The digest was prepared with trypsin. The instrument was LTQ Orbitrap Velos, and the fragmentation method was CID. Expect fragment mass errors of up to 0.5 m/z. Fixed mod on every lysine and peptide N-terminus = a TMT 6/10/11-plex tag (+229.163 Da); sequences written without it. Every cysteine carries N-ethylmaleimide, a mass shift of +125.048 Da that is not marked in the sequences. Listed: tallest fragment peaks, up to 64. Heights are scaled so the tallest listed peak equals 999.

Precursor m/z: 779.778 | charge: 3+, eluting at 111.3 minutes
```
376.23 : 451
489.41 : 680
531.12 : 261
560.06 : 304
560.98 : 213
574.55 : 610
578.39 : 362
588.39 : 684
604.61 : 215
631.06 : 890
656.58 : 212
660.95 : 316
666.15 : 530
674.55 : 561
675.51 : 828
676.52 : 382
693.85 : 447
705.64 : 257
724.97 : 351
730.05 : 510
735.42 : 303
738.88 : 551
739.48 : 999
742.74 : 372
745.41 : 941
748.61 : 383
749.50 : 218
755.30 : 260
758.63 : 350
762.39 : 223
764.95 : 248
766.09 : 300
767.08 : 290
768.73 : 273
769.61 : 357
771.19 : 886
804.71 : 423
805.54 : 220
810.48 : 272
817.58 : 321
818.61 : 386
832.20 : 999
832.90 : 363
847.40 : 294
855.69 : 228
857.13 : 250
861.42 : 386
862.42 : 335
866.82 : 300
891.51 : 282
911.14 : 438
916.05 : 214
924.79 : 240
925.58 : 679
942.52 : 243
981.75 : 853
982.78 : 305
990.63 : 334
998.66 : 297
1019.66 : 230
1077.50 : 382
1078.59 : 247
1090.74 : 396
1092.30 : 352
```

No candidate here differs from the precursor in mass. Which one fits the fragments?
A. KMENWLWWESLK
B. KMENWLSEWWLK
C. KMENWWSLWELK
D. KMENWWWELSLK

(B)

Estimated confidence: 99%
Identified fragments: 376.23 is y(1), 489.41 is y(2), 675.51 is y(3), 861.42 is y(4), 990.63 is y(5), 1077.50 is y(6), 810.48 is y(10)++, 847.40 is b(3), 574.55 is b(5)++, 631.06 is b(6)++, 674.55 is b(7)++, 738.88 is b(8)++, 832.20 is b(9)++, 924.79 is b(10)++, 981.75 is b(11)++, 916.05 is b(10)-H2O++, 676.52 is y(3) isotope, 1078.59 is y(6) isotope